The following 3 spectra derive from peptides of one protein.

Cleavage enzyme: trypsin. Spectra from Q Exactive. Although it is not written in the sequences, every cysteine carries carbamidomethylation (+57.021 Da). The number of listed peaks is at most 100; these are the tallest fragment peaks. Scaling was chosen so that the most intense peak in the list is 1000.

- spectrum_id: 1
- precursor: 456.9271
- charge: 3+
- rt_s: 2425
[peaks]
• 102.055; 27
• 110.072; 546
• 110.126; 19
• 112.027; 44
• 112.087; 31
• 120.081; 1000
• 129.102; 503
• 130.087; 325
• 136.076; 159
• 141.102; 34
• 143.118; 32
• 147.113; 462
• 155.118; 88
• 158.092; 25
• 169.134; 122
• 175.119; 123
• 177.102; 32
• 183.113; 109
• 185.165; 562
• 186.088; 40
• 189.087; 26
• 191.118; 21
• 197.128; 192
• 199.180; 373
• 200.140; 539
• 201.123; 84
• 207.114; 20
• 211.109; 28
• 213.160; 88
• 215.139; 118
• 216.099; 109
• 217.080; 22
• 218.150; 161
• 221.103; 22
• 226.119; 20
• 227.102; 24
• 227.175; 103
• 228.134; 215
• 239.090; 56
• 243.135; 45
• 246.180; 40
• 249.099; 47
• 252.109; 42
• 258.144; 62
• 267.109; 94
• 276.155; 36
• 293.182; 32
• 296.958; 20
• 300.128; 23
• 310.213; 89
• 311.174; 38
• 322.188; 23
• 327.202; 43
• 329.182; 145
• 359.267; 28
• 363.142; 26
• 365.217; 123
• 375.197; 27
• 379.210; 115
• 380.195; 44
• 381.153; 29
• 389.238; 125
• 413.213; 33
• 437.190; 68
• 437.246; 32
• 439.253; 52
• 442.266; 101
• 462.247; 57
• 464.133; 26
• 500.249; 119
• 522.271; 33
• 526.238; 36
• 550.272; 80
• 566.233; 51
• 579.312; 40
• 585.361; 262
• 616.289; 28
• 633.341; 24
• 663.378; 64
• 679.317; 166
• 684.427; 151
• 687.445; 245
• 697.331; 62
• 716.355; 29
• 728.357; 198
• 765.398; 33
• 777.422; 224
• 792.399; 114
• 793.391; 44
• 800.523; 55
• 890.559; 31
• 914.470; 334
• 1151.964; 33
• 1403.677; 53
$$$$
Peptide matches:
1) VLIEHNANIFAK (high, 99%)
Fragment annotation: 147.113 y1; 218.150 y2; 365.217 y3; 183.113 y3(2+); 663.378 y6; 914.470 y8; 522.271 y9(2+); 213.160 b2; 777.422 b7; 129.102 y1-H2O; 130.087 y1-NH3; 200.140 y2-H2O; 201.123 y2-NH3; 185.165 a2; 300.128 internal NAN; 363.142 internal EHN-H2O; 380.195 internal IEH; 381.153 internal EHN; 413.213 internal NANI; 437.190 internal HNAN; 102.055 imm E; 110.072 imm H; 120.081 imm F
Probable second peptide in the scan: NLVPVLEK, charge 2, m/z 456.28; its peaks: 228.134 b2; 276.155 y2; 327.202 b3; 389.238 y3; 585.361 y5; 684.427 y6

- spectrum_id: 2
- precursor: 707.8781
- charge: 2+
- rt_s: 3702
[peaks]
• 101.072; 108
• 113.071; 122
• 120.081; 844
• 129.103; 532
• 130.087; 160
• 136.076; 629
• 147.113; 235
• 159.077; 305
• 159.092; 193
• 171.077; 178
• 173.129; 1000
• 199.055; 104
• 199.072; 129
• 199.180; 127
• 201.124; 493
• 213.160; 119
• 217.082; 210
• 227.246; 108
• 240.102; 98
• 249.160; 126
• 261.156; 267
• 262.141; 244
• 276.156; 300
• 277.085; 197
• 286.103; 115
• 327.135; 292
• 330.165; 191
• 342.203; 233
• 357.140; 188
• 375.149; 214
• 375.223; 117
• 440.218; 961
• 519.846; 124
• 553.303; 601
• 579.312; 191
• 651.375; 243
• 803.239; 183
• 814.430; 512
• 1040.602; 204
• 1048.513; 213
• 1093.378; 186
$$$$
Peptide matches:
1) ASTDIIYYLVEK (high, 99%)
Fragment annotation: 147.113 y1; 276.156 y2; 375.223 y3; 651.375 y5; 814.430 y6; 1040.602 y8; 159.077 b2; 375.149 b4; 129.103 y1-H2O; 130.087 y1-NH3; 357.140 b4-H2O; 330.165 internal TDI; 342.203 internal DII; 440.218 internal IYY; 553.303 internal IIYY; 136.076 imm Y

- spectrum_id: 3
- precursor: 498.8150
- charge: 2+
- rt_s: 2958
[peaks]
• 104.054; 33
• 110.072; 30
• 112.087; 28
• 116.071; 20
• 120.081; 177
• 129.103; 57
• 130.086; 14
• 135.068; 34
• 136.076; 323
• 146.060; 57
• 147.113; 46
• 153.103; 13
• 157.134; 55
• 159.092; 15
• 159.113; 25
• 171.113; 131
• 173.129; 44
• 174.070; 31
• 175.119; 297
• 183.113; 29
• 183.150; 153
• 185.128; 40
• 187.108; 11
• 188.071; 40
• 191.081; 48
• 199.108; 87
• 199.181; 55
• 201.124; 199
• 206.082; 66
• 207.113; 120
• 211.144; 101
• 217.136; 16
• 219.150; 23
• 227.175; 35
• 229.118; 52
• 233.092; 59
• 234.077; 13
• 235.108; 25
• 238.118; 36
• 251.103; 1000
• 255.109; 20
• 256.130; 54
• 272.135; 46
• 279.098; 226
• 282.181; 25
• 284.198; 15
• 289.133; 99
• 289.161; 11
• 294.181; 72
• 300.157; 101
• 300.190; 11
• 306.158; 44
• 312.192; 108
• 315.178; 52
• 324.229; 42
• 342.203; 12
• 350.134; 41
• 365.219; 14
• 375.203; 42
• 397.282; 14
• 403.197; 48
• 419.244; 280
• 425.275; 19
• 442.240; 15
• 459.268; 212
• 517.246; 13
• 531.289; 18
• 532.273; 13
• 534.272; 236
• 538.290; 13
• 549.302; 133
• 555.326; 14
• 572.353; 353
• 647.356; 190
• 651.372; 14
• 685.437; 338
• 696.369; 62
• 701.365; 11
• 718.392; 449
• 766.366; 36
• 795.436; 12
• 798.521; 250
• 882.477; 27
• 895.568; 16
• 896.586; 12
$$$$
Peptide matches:
1) TPLLLGLNR (high, 99%)
Fragment annotation: 175.119 y1; 289.161 y2; 459.268 y4; 572.353 y5; 685.437 y6; 798.521 y7; 895.568 y8; 199.108 b2; 312.192 b3; 425.275 b4; 272.135 y2-NH3; 442.240 y4-NH3; 555.326 y5-NH3; 294.181 b3-H2O; 171.113 a2; 284.198 a3; 397.282 a4; 324.229 internal PLL; 112.087 imm R-NH3
Probable second peptide in the scan: LSVFPSAFK, charge 2, m/z 498.28; its peaks: 147.113 y1; 201.124 b2; 300.190 b3; 365.219 y3; 549.302 y5; 696.369 y6; 795.436 y7; 882.477 y8

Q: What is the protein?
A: Ankyrin repeat-containing protein (TPE_0240, S6A2J8, Treponema pedis).

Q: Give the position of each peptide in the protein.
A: TPLLLGLNR (99-107), VLIEHNANIFAK (115-126), ASTDIIYYLVEK (456-467).

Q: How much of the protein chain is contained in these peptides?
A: The protein has 930 residues and they cover 33 of them (4%).